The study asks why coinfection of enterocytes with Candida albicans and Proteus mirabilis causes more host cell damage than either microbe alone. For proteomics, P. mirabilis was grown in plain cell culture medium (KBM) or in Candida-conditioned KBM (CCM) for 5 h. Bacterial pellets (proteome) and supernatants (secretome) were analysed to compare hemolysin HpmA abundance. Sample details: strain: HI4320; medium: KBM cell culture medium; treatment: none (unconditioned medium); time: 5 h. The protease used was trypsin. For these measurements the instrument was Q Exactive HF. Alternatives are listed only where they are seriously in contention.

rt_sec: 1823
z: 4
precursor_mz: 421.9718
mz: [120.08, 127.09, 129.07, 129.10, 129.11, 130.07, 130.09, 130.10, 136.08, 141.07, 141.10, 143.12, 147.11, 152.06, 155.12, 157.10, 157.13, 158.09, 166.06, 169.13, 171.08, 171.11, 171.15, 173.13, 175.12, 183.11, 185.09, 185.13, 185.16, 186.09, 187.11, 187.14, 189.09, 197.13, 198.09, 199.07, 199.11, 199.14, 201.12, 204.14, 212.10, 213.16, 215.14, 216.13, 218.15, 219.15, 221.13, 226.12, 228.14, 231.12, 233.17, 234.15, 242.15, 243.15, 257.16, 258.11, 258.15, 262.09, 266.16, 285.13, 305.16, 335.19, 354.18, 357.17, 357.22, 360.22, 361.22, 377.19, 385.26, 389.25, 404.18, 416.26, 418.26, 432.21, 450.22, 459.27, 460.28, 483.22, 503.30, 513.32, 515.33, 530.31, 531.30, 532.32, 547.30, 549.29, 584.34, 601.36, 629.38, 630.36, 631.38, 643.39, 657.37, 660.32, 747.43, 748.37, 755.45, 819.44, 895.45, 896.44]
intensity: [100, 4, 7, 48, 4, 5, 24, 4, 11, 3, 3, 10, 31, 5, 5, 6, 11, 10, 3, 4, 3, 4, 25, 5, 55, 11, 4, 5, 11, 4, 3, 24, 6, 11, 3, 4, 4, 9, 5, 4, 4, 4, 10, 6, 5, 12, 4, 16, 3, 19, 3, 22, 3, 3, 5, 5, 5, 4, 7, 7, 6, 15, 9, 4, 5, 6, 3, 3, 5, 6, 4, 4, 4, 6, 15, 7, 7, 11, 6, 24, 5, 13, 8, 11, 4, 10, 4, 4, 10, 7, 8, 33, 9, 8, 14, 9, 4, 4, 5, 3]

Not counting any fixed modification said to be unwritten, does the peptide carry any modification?
No modifications to list.

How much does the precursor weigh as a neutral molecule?
Computed: 1683.858 Da. Method: (m/z − 1.00728) × 4.

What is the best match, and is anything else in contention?
KHPQQEFLQVDTSK
Reliability: near certain

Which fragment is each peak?
120.08	Imm-F
129.10	y1-H2O
130.09	y1-NH3
147.11	y1
216.13	y2-H2O
234.15	y2
266.16	b2
335.19	y3
354.18	PQQ internal
432.21	y4-H2O
450.22	y4
483.22	PQQE internal
549.29	y5
660.32	y6-NH3
748.37	b6
895.45	b7

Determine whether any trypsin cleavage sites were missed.
The chain stayed uncut after K1, which makes 1.

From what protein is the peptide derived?
ATP-dependent Clp protease ATP-binding subunit ClpX (clpX, B4EU54, Proteus mirabilis), residues 229 to 242.

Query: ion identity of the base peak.
The ion Imm-F accounts for m/z 120.08: the immonium ion of phenylalanine.

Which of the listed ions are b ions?
b2, b6 and b7.